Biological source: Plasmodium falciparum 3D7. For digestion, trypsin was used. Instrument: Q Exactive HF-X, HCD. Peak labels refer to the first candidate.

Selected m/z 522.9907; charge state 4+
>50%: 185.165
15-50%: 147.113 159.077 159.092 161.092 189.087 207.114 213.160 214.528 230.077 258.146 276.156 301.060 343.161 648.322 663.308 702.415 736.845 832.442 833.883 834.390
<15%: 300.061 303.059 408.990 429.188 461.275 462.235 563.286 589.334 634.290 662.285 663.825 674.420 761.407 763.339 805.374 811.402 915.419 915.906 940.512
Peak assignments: 147.113 y1; 276.156 y2; 462.235 y3; 563.286 y4; 811.402 y6; 663.308 y11²⁺; 736.845 y12²⁺; 805.374 y13²⁺; 833.883 y14²⁺; 915.419 y15²⁺; 634.290 y16³⁺; 189.087 b2; 258.146 y2-H2O; 161.092 a2; 429.188 internal-AYGH; 159.092 imm. W; 834.390 y14²⁺+i
Proposed peptides:
1. TSAYGHFGREGDTFTWEK - 0.99
Elemental formula: C94H129N25O30
Calculated monoisotopic mass: 2087.9337 Da
Precursor error: -0.0 ppm
Matched intensity: 40%
Cleavages seen: 11 of 17
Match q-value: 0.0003
Source protein: S-adenosylmethionine synthase (PF3D7_0922200, Q7K6A4)
Residues: 372-389
Organism: Plasmodium falciparum
Measured neutral mass: 2087.934 Da